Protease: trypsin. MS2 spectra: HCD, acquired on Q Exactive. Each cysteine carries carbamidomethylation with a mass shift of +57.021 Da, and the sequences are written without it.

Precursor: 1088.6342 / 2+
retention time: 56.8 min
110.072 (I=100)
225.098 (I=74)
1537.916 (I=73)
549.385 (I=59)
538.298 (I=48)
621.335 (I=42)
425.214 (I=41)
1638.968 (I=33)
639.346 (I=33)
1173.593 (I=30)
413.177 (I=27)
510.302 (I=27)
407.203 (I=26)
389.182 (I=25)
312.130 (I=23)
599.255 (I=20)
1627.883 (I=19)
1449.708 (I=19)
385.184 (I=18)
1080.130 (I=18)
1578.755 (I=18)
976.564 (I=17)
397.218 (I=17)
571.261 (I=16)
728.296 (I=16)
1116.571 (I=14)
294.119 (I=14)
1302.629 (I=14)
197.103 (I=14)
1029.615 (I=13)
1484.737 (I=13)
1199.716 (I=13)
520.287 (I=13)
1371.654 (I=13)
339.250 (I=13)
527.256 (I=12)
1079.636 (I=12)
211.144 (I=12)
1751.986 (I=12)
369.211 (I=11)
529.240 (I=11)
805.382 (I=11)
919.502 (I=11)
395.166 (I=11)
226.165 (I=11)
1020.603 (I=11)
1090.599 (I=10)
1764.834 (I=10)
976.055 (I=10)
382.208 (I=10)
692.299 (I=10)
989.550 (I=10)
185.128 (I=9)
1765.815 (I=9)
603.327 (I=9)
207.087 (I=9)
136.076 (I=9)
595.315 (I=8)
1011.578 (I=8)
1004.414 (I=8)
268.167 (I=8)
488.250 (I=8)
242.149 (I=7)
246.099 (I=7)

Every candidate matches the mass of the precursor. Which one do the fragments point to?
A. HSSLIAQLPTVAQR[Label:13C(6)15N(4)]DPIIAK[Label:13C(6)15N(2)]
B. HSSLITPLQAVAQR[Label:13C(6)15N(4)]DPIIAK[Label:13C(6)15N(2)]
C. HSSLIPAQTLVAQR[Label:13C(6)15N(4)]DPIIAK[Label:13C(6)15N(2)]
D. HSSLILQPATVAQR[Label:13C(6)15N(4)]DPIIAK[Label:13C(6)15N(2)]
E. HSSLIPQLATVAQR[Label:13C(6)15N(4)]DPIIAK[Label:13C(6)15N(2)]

HSSLITPLQAVAQR[Label:13C(6)15N(4)]DPIIAK[Label:13C(6)15N(2)], labeled B.

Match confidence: confident, 99%
Peaks accounted for: 110.072 is Imm-H, 185.128 is int. IA, 197.103 is a2+, 207.087 is b2-H2O+, 211.144 is int. PL, 225.098 is b2+, 226.165 is y2+, 242.149 is int. LQ, 294.119 is b3-H2O+, 312.130 is b3+, 339.250 is y3+, 397.218 is a4+, 407.203 is b4-H2O+, 425.214 is b4+, 510.302 is a5+, 520.287 is b5-H2O+, 538.298 is b5+, 549.385 is y5+, 621.335 is b6-H2O+, 639.346 is b6+, 919.502 is b17++, 976.055 is b18++, 976.564 is b18++ isotope, 1011.578 is b19++, 1029.615 is y9+, 1079.636 is parent-H2O++, 1080.130 is parent-H2O++ isotope, 1199.716 is y11+, 1537.916 is y14+, 1627.883 is b15+, 1638.968 is y15+